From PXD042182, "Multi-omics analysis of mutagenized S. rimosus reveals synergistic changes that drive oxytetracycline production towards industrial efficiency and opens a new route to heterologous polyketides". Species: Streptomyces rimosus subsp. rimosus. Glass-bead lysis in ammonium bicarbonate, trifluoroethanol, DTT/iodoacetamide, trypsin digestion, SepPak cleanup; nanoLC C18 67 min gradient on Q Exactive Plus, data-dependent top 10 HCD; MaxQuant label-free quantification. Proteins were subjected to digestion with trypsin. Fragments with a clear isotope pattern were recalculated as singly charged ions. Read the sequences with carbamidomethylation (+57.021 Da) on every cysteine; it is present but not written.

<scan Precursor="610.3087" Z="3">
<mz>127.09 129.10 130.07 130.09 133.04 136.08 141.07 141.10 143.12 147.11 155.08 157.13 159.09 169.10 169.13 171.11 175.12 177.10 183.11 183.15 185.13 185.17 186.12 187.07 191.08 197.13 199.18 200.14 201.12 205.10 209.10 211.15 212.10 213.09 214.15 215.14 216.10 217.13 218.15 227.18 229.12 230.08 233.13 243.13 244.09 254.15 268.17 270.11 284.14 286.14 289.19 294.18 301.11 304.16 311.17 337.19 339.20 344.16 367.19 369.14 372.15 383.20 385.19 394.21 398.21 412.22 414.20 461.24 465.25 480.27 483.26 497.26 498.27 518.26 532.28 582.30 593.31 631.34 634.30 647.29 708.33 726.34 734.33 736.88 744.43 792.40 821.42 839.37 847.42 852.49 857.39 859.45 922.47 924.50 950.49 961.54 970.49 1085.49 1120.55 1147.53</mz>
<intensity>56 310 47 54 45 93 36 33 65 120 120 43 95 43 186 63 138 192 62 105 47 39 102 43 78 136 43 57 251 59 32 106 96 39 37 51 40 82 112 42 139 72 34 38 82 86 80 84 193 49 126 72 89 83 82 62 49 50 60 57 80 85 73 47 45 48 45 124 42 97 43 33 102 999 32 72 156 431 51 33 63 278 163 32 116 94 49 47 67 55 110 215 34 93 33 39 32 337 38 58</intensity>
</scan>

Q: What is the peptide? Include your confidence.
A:
1) GPVGTAQDMLDLLGGDAAK (99%)

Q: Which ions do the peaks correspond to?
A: a2 = 127.09, y1-H2O = 129.10, y1-NH3 = 130.09, int LG-CO = 143.12, y1 = 147.11, b2 = 155.08, int PV-CO = 169.13, int LG = 171.11, int DA = 187.07, int PV = 197.13, int LL-CO = 199.18, y2-H2O = 200.14, y2-NH3 = 201.12, int QD-CO = 216.10, y2 = 218.15, int LL = 227.18, int LD = 229.12, int GGD = 230.08, int QD = 244.09, b3 = 254.15, y3 = 289.19, int GGDA = 301.11, b4 = 311.17, b5-H2O = 394.21, b5 = 412.22, y5 = 461.24, b6-H2O = 465.25, b6 = 483.26, y6 = 518.26, b7-H2O = 593.31, y7 = 631.34, b8-H2O = 708.33, b8 = 726.34, y8 = 744.43, b9-H2O = 839.37, b9 = 857.39, y9 = 859.45, b11 = 1085.49

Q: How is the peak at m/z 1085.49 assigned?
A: m/z 1085.49 represents b11, namely the first 11 residues (GPVGTAQDMLD), charge 1+.

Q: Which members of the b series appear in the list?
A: b2, b3, b4, b5, b6, b8, b9 and b11.